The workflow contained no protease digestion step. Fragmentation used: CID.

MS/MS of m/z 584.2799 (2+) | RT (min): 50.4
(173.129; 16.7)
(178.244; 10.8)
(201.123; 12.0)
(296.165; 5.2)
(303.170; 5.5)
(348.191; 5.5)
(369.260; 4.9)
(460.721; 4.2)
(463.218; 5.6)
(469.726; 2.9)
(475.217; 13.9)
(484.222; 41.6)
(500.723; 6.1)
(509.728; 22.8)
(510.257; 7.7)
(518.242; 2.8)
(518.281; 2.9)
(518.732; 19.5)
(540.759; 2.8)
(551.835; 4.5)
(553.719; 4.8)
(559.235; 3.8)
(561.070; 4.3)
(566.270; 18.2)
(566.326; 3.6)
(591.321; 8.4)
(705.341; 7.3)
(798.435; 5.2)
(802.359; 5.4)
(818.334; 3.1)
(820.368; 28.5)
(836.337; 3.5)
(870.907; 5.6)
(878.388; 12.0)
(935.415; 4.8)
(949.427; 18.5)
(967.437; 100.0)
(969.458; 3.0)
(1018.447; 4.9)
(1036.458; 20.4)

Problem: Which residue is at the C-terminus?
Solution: L/I, that is, leucine or isoleucine.

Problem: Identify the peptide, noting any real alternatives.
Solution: SLFDKDGDGTI
Reliability: high, 99%
Close rivals: n/a

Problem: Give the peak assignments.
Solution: a2 at 173.129, b2 at 201.123, b3 at 348.191, b4 at 463.218, y9-H2O++ at 475.217, y9++ at 484.222, b10-H2O++ at 509.728, b10++ at 518.732, y10++ at 540.759, y6-H2O at 559.235, y7 at 705.341, y8-H2O at 802.359, y8 at 820.368, b8 at 878.388, b9 at 935.415, y9-H2O at 949.427, y9 at 967.437, b10-H2O at 1018.447, b10 at 1036.458

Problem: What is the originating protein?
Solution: Calmodulin-1 (CALM1, P0DP23), residues 18 to 28.

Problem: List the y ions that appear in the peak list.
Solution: y7, y8, y9 and y10.

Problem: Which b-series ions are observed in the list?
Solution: b2, b3, b4, b8, b9 and b10.

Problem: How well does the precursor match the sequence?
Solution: Error in ppm: -0.2 (calculated m/z 584.2800).